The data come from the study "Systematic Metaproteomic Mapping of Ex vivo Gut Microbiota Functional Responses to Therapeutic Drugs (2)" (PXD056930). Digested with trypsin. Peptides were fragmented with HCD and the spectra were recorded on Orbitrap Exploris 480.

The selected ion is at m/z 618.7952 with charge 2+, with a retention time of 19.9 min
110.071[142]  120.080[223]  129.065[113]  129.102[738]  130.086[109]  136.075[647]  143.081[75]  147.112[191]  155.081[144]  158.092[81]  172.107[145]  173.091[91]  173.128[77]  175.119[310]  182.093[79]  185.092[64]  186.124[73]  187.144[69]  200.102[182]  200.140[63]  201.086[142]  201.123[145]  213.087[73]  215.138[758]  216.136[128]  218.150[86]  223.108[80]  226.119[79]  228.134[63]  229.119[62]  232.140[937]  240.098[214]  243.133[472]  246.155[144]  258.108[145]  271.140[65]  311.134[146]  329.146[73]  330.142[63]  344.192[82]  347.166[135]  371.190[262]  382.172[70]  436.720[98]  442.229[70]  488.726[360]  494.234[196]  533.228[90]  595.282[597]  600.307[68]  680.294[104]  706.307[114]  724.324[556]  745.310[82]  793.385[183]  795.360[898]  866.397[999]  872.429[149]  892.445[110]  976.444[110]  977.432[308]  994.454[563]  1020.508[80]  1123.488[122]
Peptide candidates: {"LEQAAETFDGR": "firm, 99%"}
Mods: none | Formula: C52H81N15O20 | Calculated mass: 1235.5782 Da | Bonds covered: 10 of 10 | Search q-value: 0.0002 | Observed mass: 1235.576 Da
Assignments:
- 120.080: immonium F
- 143.081: int(AA)
- 158.092: y1-17
- 172.107: int(QA-28)
- 173.091: int(AE-28)
- 175.119: y1
- 200.102: int(QA)
- 201.086: int(AE)
- 215.138: a2
- 232.140: y2
- 240.098: int(EQ-18)
- 243.133: b2
- 258.108: int(EQ)
- 271.140: int(QAA)
- 311.134: int(EQA-18)
- 329.146: int(EQA)
- 330.142: y3-17
- 347.166: y3
- 371.190: b3
- 442.229: b4
- 488.726: y9-18^2
- 494.234: y4
- 595.282: y5
- 706.307: y6-18
- 724.324: y6
- 795.360: y7
- 866.397: y8
- 976.444: y9-18
- 977.432: y9-17
- 994.454: y9
- 1123.488: y10